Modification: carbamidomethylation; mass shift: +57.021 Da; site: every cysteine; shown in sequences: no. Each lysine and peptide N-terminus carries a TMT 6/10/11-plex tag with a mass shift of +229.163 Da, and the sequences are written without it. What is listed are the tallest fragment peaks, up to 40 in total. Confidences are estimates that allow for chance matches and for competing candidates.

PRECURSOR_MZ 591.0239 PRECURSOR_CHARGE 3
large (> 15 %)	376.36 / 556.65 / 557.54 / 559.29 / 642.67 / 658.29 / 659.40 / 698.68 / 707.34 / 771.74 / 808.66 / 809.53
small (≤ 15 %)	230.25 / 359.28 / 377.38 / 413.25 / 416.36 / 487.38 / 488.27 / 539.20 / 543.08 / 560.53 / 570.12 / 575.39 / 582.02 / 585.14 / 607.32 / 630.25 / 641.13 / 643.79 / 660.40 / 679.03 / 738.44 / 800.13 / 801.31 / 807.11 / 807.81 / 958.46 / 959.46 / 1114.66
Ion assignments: 557.54 y6^2, 698.68 b9^2, 659.40 y4, 376.36 y1, 658.29 b4, 559.29 b3, 707.34 y9^2, 642.67 y8^2, 660.40 y4 isotope, 585.14 precursor-18^3, 488.27 b2, 377.38 y1 isotope, 738.44 b5-17, 641.13 b8^2
Rank 1: Q(+0.98)EAVPKPADK [98%]
Chemical formula: C71[13C]12H138N15[15N]3O23; Error: +0.2 ppm; Intensity explained: 57%; Backbone bonds with an ion: 7 of 9; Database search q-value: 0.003; From protein: 60S ribosomal protein L17 (PAPYR_9560, A0ABQ8UDM6); Protein's organism: Paratrimastix pyriformis; Observed mass: 1770.050 Da; Order taken from the database: P5-K6, P7-A8

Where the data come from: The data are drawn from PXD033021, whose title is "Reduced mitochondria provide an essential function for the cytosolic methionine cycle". Organism: Paratrimastix pyriformis. Experimental condition: material: cells; tmt channels: differential centrifugation subcellular fractions (LOPIT). The peptides result from digestion with trypsin. Run on Orbitrap Fusion, fragmented with CID. MS2 resolution: low (0.5 m/z tolerance).